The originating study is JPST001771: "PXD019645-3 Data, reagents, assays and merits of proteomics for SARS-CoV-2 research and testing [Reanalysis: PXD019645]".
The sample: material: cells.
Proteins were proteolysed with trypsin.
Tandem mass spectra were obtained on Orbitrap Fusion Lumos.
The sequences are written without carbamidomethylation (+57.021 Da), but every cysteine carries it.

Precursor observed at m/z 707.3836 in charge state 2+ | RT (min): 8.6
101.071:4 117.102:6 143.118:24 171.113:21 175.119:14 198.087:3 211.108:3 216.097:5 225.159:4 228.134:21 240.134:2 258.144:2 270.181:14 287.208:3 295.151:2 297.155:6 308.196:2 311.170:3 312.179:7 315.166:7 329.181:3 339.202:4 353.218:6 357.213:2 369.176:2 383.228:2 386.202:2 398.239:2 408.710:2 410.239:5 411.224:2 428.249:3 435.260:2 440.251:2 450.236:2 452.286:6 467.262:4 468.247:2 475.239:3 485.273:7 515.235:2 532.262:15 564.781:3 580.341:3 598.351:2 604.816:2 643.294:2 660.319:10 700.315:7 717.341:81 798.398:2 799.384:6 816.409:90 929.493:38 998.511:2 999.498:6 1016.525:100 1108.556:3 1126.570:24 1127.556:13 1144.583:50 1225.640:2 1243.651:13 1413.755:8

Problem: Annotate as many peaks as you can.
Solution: 175.119 (y1), 312.179 (y2), 475.239 (y3), 532.262 (y4), 660.319 (y5), 717.341 (y6), 816.409 (y7), 408.710 (y7++), 929.493 (y8), 1016.525 (y9), 1144.583 (y10), 1243.651 (y11), 171.113 (b2), 270.181 (b3), 398.239 (b4), 485.273 (b5), 598.351 (b6), 295.151 (y2-NH3), 515.235 (y4-NH3), 643.294 (y5-NH3), 700.315 (y6-NH3), 799.384 (y7-NH3), 998.511 (y9-H2O), 999.498 (y9-NH3), 1126.570 (y10-H2O), 1127.556 (y10-NH3), 1225.640 (y11-H2O), 467.262 (b5-H2O), 468.247 (b5-NH3), 580.341 (b6-H2O), 143.118 (a2), 1413.755 (parent), 198.087 (internal QS-H2O), 216.097 (internal QS), 228.134 (internal VQ), 297.155 (internal VQS-H2O), 311.170 (internal QSI-H2O), 315.166 (internal VQS), 329.181 (internal QSI), 357.213 (internal SIVG), 428.249 (internal IVQS), 101.071 (imm Q)

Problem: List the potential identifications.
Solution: GIVQSIVGQGYHR
Probability: 0.99

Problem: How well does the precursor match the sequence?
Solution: Theory gives m/z 707.3835; the error is then +0.1 ppm.

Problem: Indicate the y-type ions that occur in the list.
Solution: y1, y2, y3, y4, y5, y6, y7, y8, y9, y10 and y11.